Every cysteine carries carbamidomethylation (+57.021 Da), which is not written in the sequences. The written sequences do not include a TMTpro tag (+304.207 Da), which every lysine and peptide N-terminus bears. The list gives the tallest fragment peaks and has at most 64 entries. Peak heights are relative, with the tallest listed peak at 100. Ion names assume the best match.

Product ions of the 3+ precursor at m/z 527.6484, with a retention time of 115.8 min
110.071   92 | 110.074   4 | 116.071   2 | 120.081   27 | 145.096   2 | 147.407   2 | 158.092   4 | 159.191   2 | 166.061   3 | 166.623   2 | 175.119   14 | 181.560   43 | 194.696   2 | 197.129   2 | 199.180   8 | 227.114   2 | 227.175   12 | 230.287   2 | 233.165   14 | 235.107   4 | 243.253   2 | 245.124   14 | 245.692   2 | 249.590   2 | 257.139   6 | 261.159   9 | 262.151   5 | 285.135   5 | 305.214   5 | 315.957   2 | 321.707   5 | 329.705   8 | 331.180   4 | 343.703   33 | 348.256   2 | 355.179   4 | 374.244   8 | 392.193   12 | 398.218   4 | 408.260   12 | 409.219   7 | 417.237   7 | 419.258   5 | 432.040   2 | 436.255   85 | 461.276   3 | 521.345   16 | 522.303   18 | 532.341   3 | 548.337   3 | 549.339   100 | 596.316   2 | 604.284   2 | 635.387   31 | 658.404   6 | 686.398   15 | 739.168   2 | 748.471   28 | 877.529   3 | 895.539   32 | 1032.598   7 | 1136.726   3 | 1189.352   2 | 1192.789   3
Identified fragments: 175.119 y1 +R, 262.151 y2 +S, 409.219 y3 +F, 522.303 y4 +L, 635.387 y5 +L, 748.471 y6 +I, 895.539 y7 +F, 1032.598 y8 +H, 436.255 b1 +M, 549.339 b2 +I, 686.398 b3 +H, 343.703 b3++, 417.237 b4++ +F, 158.092 y1-NH3, 245.124 y2-NH3, 392.193 y3-NH3, 877.529 y7-H2O, 408.260 a1, 521.345 a2, 658.404 a3, 199.180 internal IL-CO, 227.175 internal IL, 233.165 internal FI-CO, 235.107 internal FS, 257.139 internal HF-CO, 261.159 internal FI, 285.135 internal HF, 374.244 internal FIL, 398.218 internal IHF, 461.276 internal LLFS, 110.071 H immonium, 120.081 F immonium, 305.214 whole tag
Sequence: MIHFILLFSR
Confidence in the match: 99%
Elemental formula: C70[13C]7H122N16[15N]2O15S
Calculated mass: 1579.9233 Da
Bond coverage: 9 of 9
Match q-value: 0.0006
Observed mass: 1579.923 Da

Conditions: The biological material was derived from Homo sapiens. Sample conditions: strain: HEK293T; material: cell lysate; extract: DBIA-labelled cysteine peptides, streptavidin enrichment. Proteolysis was carried out with trypsin. Which instrument and fragmentation? Orbitrap Eclipse and HCD.